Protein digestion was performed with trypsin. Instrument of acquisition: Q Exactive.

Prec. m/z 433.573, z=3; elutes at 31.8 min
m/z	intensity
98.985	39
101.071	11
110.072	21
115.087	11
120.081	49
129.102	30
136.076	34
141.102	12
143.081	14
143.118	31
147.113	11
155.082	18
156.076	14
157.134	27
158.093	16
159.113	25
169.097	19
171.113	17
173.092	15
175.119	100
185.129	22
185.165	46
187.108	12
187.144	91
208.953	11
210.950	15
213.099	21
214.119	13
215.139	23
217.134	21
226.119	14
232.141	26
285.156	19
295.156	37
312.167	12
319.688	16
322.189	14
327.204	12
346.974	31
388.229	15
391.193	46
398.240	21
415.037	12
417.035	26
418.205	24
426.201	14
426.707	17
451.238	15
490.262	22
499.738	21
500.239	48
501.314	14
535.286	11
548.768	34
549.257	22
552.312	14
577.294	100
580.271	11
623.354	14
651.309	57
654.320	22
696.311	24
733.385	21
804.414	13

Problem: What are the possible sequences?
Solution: LAAAAPAGVSVTDR
Confidence: 0.99

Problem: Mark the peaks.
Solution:
- 157.13: a2
- 158.09: y1-17
- 175.12: y1
- 185.13: b2
- 214.12: int(AAA)
- 226.12: int(PAG)
- 285.16: int(AAAA)
- 327.20: b4
- 391.19: y3
- 398.24: b5
- 451.24: y9^2
- 490.26: y4
- 577.29: y5
- 623.35: b8
- 733.39: y7
- 804.41: y8

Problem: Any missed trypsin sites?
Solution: No missed sites.

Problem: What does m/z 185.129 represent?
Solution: The ion at m/z 185.129 is b2, corresponding to the first 2 residues (LA), charge 1+.

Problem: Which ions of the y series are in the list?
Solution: y1, y3, y4, y5, y7, y8 and y9.

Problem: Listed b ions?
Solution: b2, b4, b5 and b8.